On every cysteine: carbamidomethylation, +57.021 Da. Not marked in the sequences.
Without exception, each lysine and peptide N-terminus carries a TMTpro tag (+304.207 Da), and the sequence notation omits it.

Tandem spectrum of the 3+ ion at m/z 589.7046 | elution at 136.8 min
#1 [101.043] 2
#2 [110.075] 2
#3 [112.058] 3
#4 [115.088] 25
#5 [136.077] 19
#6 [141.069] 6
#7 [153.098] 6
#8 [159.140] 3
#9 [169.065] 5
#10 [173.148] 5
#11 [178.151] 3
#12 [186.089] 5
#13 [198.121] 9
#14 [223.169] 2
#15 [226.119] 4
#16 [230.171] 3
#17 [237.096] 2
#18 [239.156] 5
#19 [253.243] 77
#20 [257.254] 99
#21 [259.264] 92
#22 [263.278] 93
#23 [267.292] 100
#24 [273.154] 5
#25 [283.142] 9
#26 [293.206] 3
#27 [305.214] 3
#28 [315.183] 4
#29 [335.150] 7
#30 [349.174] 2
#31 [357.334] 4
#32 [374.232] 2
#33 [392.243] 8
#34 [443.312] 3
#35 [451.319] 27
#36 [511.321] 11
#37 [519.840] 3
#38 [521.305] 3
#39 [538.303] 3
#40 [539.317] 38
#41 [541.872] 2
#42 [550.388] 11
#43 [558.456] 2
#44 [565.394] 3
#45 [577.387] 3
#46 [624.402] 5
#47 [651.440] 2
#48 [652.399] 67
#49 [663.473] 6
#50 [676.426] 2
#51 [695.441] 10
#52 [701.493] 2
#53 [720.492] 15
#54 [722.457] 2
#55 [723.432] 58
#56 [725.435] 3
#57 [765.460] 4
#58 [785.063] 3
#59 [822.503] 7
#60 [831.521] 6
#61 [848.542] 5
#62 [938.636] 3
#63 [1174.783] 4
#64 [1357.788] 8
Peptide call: SFLAVPQGLVK
Conf.: almost certain, 99%
Other contenders: none
Modified residues: only the fixed ones | Chemical formula: C71[13C]14H141N15[15N]4O20 | Monoisotopic mass: 1766.0951 Da | Mass error: -1.8 ppm | Precursor neutral mass: 1766.092 Da | Stretches of unproven order: none
Peaks accounted for:
#1 [101.043] 2 = ?
#2 [110.075] 2 = ?
#3 [112.058] 3 = ?
#4 [115.088] 25 = ?
#5 [136.077] 19 = ?
#6 [141.069] 6 = ?
#7 [153.098] 6 = ?
#8 [159.140] 3 = ?
#9 [169.065] 5 = ?
#10 [173.148] 5 = ?
#11 [178.151] 3 = ?
#12 [186.089] 5 = ?
#13 [198.121] 9 = ?
#14 [223.169] 2 = ?
#15 [226.119] 4 = ?
#16 [230.171] 3 = ?
#17 [237.096] 2 = ?
#18 [239.156] 5 = ?
#19 [253.243] 77 = ?
#20 [257.254] 99 = ?
#21 [259.264] 92 = ?
#22 [263.278] 93 = ?
#23 [267.292] 100 = ?
#24 [273.154] 5 = ?
#25 [283.142] 9 = int(PQG)
#26 [293.206] 3 = ?
#27 [305.214] 3 = intact tag
#28 [315.183] 4 = ?
#29 [335.150] 7 = ?
#30 [349.174] 2 = ?
#31 [357.334] 4 = ?
#32 [374.232] 2 = ?
#33 [392.243] 8 = b1
#34 [443.312] 3 = ?
#35 [451.319] 27 = y1
#36 [511.321] 11 = a2
#37 [519.840] 3 = ?
#38 [521.305] 3 = b2-18
#39 [538.303] 3 = ?
#40 [539.317] 38 = b2
#41 [541.872] 2 = ?
#42 [550.388] 11 = y2
#43 [558.456] 2 = ?
#44 [565.394] 3 = ?
#45 [577.387] 3 = ?
#46 [624.402] 5 = a3
#47 [651.440] 2 = ?
#48 [652.399] 67 = b3
#49 [663.473] 6 = y3
#50 [676.426] 2 = ?
#51 [695.441] 10 = a4
#52 [701.493] 2 = ?
#53 [720.492] 15 = y4
#54 [722.457] 2 = ?
#55 [723.432] 58 = b4
#56 [725.435] 3 = ?
#57 [765.460] 4 = ?
#58 [785.063] 3 = ?
#59 [822.503] 7 = b5
#60 [831.521] 6 = y5-17
#61 [848.542] 5 = y5
#62 [938.636] 3 = ?
#63 [1174.783] 4 = ?
#64 [1357.788] 8 = ?

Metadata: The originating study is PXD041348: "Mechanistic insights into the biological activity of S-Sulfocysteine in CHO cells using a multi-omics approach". The sample originates from Cricetulus griseus. Conditions of this sample: run type: fraction series; strain: CHO-K1 GS; material: cells; extract: tryptic peptides, high pH reversed-phase fraction; fraction: fraction 4. Proteins were proteolysed with trypsin. Data acquired on timsTOF Pro.